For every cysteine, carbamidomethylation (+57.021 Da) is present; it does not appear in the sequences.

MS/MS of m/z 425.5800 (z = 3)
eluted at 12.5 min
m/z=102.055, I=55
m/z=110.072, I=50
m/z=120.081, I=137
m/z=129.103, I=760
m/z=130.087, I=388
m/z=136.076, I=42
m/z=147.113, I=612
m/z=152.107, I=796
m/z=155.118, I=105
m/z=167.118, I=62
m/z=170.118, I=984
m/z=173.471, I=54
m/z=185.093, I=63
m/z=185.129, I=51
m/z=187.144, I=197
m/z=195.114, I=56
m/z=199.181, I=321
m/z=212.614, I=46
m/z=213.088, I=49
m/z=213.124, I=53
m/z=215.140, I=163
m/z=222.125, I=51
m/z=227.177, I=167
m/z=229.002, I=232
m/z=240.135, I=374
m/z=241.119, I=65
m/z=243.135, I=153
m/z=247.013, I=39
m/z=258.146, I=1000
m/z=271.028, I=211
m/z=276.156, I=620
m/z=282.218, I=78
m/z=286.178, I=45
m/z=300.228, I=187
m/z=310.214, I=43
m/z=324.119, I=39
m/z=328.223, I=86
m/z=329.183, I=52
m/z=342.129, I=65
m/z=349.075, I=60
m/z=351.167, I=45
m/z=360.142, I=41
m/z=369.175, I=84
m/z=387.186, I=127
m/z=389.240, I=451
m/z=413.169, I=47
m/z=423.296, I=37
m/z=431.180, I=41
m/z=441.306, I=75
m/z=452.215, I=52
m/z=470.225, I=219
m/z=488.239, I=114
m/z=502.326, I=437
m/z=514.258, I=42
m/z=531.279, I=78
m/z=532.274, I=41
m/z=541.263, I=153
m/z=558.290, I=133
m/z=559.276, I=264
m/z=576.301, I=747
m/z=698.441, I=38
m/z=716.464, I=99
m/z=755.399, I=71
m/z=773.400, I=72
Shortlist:
  KEETAK[hydroxyisobutyryl]LIEK	90%
Calculated mass: 1273.7129 Da
Precursor mass error: +4.1 ppm
Intensity explained: 62%
Bonds covered: 8 of 9
Taxon: Mus musculus
Neutral mass: 1273.718 Da
Stretches of unproven order: K1-E2
Annotation:
m/z=102.055, I=55 [E immonium]
m/z=110.072, I=50 [?]
m/z=120.081, I=137 [?]
m/z=129.103, I=760 [y1-H2O]
m/z=130.087, I=388 [y1-NH3]
m/z=136.076, I=42 [?]
m/z=147.113, I=612 [y1]
m/z=152.107, I=796 [?]
m/z=155.118, I=105 [?]
m/z=167.118, I=62 [?]
m/z=170.118, I=984 [?]
m/z=173.471, I=54 [?]
m/z=185.093, I=63 [b3-H2O²⁺]
m/z=185.129, I=51 [?]
m/z=187.144, I=197 [?]
m/z=195.114, I=56 [?]
m/z=199.181, I=321 [int(LI-CO)]
m/z=212.614, I=46 [?]
m/z=213.088, I=49 [?]
m/z=213.124, I=53 [?]
m/z=215.140, I=163 [int(IE-CO)]
m/z=222.125, I=51 [?]
m/z=227.177, I=167 [int(LI)]
m/z=229.002, I=232 [?]
m/z=240.135, I=374 [b2-H2O]
m/z=241.119, I=65 [b2-NH3]
m/z=243.135, I=153 [int(IE)]
m/z=247.013, I=39 [?]
m/z=258.146, I=1000 [b2]
m/z=271.028, I=211 [?]
m/z=276.156, I=620 [y2]
m/z=282.218, I=78 [?]
m/z=286.178, I=45 [int(AK[hydroxyisobutyryl])]
m/z=300.228, I=187 [int(K[hydroxyisobutyryl]L-CO)]
m/z=310.214, I=43 [?]
m/z=324.119, I=39 [?]
m/z=328.223, I=86 [int(K[hydroxyisobutyryl]L)]
m/z=329.183, I=52 [?]
m/z=342.129, I=65 [int(EET-H2O)]
m/z=349.075, I=60 [?]
m/z=351.167, I=45 [?]
m/z=360.142, I=41 [int(EET)]
m/z=369.175, I=84 [b3-H2O]
m/z=387.186, I=127 [b3]
m/z=389.240, I=451 [y3]
m/z=413.169, I=47 [?]
m/z=423.296, I=37 [?]
m/z=431.180, I=41 [int(EETA)]
m/z=441.306, I=75 [int(K[hydroxyisobutyryl]LI)]
m/z=452.215, I=52 [?]
m/z=470.225, I=219 [b4-H2O]
m/z=488.239, I=114 [b4]
m/z=502.326, I=437 [y4]
m/z=514.258, I=42 [?]
m/z=531.279, I=78 [a5]
m/z=532.274, I=41 [?]
m/z=541.263, I=153 [b5-H2O]
m/z=558.290, I=133 [?]
m/z=559.276, I=264 [b5]
m/z=576.301, I=747 [?]
m/z=698.441, I=38 [y5-H2O]
m/z=716.464, I=99 [y5]
m/z=755.399, I=71 [b6-H2O]
m/z=773.400, I=72 [b6]

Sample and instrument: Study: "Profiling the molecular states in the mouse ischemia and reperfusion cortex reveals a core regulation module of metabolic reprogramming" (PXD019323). Species of origin: Mus musculus. The protease used was trypsin. Spectra were acquired by HCD fragmentation; the instrument was Q Exactive Plus.